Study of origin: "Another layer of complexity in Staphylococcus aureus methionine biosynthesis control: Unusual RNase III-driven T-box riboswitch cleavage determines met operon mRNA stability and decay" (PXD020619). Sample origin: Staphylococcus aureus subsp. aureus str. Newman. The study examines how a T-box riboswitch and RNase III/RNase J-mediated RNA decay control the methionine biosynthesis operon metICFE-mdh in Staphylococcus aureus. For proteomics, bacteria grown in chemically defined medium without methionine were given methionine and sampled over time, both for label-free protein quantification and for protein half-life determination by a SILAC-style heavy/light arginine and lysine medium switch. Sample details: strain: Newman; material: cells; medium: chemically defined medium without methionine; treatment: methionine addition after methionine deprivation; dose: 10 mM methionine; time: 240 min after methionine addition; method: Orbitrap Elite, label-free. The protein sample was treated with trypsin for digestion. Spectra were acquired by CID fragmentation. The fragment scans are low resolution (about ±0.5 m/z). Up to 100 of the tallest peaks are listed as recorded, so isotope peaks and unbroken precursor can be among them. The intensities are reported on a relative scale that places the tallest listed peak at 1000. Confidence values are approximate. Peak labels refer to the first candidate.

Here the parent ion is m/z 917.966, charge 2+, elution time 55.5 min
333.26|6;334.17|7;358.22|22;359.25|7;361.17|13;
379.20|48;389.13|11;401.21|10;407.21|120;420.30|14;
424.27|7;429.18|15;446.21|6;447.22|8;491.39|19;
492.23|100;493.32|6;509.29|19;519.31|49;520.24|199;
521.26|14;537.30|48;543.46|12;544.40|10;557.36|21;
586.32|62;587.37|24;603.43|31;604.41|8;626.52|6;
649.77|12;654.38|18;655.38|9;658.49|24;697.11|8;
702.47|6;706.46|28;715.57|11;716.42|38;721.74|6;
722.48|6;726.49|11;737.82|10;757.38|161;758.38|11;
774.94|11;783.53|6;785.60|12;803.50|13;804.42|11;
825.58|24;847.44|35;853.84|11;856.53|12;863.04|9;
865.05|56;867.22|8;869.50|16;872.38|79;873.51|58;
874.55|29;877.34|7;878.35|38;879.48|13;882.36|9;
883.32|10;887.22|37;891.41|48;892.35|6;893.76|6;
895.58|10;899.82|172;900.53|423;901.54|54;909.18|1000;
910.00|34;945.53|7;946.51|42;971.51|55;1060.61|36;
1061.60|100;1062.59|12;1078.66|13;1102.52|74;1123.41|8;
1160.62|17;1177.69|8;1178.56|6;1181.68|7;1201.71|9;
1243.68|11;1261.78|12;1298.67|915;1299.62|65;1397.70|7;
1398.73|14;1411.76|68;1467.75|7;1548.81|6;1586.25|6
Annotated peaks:
b4-NH3	407.21
b5-H2O	519.31
b5-NH3	520.24
b5-NH3 M+1	521.26
b5	537.30
y5	557.36
y6	658.49
y13++	706.46
b7-NH3	716.42
y7	757.38
y7 M+1	758.38
y15++	825.58
b8-NH3	847.44
y8	872.38
precursor-H2O++	909.18
b9-NH3	946.51
y9	971.51
b10-H2O	1060.61
b10-NH3	1061.60
b10-NH3 M+1	1062.59
y10	1102.52
y12	1298.67
y12 M+1	1299.62
y13	1411.76
Putative peptide: QGTHLPVMVDVTHSTGR
Confidence: 0.99
Modified residues: none
Chemical formula: C77H127N25O25S
Calculated mass: 1833.9156 Da
Intensity explained: 64%
Protein's organism: Staphylococcus aureus
Precursor neutral mass: 1833.917 Da
Order not shown by the fragments: Q1-G2, T3-H4, P6-V7, H13-R17